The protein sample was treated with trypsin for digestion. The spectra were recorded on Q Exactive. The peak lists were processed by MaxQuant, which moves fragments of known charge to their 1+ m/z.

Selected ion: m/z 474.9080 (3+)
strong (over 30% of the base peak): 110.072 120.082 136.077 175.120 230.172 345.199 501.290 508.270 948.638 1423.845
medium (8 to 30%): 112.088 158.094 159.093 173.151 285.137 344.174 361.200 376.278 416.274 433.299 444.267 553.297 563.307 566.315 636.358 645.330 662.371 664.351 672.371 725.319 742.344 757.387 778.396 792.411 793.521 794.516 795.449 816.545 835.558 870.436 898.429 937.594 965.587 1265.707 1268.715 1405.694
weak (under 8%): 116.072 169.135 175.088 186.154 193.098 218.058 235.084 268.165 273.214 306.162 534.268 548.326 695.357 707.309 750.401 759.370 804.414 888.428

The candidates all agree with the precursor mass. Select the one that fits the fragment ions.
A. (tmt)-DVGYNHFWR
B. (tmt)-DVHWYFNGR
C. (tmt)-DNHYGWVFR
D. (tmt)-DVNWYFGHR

A, (tmt)-DVGYNHFWR.

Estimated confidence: almost certain, 99%
Peak labels:
110.072 imm(H)
112.088 imm(R-NH3)
120.082 imm(F)
136.077 imm(Y)
158.094 y1-NH3
159.093 imm(W)
175.120 y1
230.172 intact tag
285.137 internal HF
344.174 y2-NH3
345.199 b1
361.200 y2
416.274 a2
444.267 b2
501.290 b3
508.270 y3
636.358 a4
645.330 y4
664.351 b4
742.344 y5-NH3
750.401 a5
759.370 y5
778.396 b5
898.429 b6-NH3